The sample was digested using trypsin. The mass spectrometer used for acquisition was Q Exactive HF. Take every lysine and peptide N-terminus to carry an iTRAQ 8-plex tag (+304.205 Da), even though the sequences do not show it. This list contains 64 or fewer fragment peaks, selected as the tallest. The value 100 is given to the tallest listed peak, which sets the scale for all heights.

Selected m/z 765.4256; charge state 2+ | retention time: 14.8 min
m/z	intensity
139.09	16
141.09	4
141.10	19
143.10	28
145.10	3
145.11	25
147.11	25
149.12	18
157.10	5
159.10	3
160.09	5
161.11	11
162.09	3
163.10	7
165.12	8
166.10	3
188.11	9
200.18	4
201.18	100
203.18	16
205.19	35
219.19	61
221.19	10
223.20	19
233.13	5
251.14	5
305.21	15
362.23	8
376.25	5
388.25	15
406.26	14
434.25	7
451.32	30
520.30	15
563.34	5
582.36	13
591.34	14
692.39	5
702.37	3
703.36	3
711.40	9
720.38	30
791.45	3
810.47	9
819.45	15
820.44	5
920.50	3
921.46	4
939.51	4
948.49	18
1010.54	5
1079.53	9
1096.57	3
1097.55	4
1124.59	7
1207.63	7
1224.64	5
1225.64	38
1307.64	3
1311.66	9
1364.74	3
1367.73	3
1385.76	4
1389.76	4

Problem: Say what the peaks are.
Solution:
whole tag	305.21
b1	406.26
y1	451.32
b2	520.30
a3	563.34
y2	582.36
b3	591.34
a4	692.39
b4-H2O	702.37
y3	711.40
b4	720.38
y4	810.47
b5	819.45
y5	939.51
b6	948.49
y6	1010.54
b7	1079.53
y7	1124.59

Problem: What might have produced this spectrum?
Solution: TNAEVEMK
Estimated confidence: high, 99%

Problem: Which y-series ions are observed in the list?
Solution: y1, y2, y3, y4, y5, y6 and y7.

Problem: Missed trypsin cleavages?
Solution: No site was missed.

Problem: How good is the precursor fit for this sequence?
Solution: We calculate m/z 765.4263, so the error is -0.9 ppm.

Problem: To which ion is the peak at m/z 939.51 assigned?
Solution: The identity of the m/z 939.51 peak is y5: the last 5 residues (EVEMK), charge 1+.